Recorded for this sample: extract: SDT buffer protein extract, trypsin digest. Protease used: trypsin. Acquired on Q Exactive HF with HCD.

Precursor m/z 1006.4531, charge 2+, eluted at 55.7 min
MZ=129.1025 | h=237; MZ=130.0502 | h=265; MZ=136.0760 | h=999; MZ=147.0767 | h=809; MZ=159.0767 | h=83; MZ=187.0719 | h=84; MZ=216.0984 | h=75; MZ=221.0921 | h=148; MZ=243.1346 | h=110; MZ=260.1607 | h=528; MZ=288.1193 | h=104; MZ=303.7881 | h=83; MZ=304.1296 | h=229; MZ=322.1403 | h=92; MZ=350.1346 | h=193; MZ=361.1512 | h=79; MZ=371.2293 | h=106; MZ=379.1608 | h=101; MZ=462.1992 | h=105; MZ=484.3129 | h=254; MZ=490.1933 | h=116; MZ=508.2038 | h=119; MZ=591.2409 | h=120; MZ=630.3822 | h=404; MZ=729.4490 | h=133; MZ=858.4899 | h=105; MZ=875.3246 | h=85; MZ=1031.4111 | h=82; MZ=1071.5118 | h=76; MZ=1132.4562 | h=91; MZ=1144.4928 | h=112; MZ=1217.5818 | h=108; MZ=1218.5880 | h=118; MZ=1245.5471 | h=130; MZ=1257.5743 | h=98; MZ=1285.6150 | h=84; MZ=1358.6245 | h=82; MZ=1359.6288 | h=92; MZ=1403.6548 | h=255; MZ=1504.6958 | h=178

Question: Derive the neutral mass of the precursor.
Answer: Mass (neutral) 2010.892 Da, computed as (m/z − 1.00728) × 2.

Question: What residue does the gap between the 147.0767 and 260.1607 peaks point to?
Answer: Peak-to-peak difference 113.0840; matches leucine or isoleucine (L/I), residue mass 113.0841.

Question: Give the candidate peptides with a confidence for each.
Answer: GTYGETGEDDEEVKELLQ
Estimated probability: 99%
Runners-up: none

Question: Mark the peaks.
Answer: [(136.0760, "imm. Y"), (147.0767, "y1"), (260.1607, "y2"), (630.3822, "y5"), (130.0502, "y1-NH3"), (1403.6548, "y12"), (484.3129, "int KELL"), (304.1296, "b3-H2O"), (350.1346, "int YGE"), (1504.6958, "y13"), (221.0921, "int YG"), (729.4490, "y6"), (591.2409, "b6-H2O"), (508.2038, "b5"), (1218.5880, "y10 isotope"), (490.1933, "b5-H2O"), (243.1346, "y2-NH3"), (1217.5818, "y10"), (371.2293, "int KEL"), (858.4899, "y7"), (288.1193, "int GET"), (379.1608, "b4"), (322.1403, "b3"), (187.0719, "int GE"), (159.0767, "b2"), (361.1512, "b4-H2O")]